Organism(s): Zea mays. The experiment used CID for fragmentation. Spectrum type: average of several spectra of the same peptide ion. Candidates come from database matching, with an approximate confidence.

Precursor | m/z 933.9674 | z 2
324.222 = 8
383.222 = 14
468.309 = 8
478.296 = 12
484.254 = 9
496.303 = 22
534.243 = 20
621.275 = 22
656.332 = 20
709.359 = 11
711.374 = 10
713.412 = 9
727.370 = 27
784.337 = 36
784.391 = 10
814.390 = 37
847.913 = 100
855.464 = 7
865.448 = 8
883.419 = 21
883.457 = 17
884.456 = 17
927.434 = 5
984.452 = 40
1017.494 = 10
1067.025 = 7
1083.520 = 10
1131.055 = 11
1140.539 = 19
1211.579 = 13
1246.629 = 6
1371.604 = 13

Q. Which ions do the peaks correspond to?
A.
- y(4), 534.243
- y(5) +S, 621.275
- y(6) +Y, 784.337
- y(8) +TV, 984.452
- y(9) +V, 1083.520
- y(10) +G, 1140.539
- y(11) +A, 1211.579
- y(12) +C[+57.0215], 1371.604
- y(15)^2 +PLL, 847.913
- b(4), 383.222
- b(5) +L, 496.303
- b(6) +C[+57.0215], 656.332
- b(7) +A, 727.370
- b(8) +G, 784.391
- b(9) +V, 883.457
- b(12) +TVY, 1246.629
- b(5)-18, 478.296
- b(7)-18, 709.359
- b(9)-18, 865.448
- a(5), 468.309
- a(9), 855.464
- int. PLL, 324.222
- int. PLLC[+57.0215], 484.254
- b(9) iso1, 884.456

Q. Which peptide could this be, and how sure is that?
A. TAPLLC[+57.0215]AGVTVYSPMMR, high

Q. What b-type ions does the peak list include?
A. b4, b5, b6, b7, b8, b9 and b12.

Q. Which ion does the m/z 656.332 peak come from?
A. The peak at m/z 656.332 comes from b(6), that is, the first 6 residues (TAPLLC), charge 1+.

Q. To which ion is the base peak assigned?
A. mz=847.913; ion=y(15)^2; description=the last 15 residues (PLLCAGVTVYSPMMR), charge 2+